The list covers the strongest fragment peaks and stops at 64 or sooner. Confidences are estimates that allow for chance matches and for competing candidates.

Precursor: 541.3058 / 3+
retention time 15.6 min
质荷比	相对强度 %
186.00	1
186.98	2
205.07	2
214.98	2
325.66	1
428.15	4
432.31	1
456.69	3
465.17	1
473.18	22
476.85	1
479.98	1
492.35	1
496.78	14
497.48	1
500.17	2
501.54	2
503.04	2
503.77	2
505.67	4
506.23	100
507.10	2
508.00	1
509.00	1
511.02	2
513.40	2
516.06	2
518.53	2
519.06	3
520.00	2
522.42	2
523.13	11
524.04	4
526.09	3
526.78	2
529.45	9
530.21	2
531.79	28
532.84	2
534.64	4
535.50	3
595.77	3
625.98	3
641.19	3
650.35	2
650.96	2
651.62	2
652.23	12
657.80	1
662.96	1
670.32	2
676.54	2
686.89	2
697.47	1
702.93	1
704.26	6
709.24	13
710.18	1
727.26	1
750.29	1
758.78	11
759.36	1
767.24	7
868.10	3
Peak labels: 767.24 is y7, 704.26 is y13(2+), 428.15 is b8(2+), 595.77 is b11(2+) +PTH, 473.18 is b13(3+) +IN, 758.78 is b14(2+) +V, 506.23 is b14(3+), 709.24 is b13(2+) or b7-H2O
Likeliest peptide: TIDRLAGKPTHINVS - 0.99
PTMs: none | Chemical formula: C70H120N22O22 | Explained intensity: 49% | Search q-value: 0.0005

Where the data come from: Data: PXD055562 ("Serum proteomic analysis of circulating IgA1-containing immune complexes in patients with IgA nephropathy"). organism=Homo sapiens. Proteins were proteolysed with trypsin. Spectrometer: LTQ Orbitrap Velos. Fragment m/z values are accurate only to about 0.5.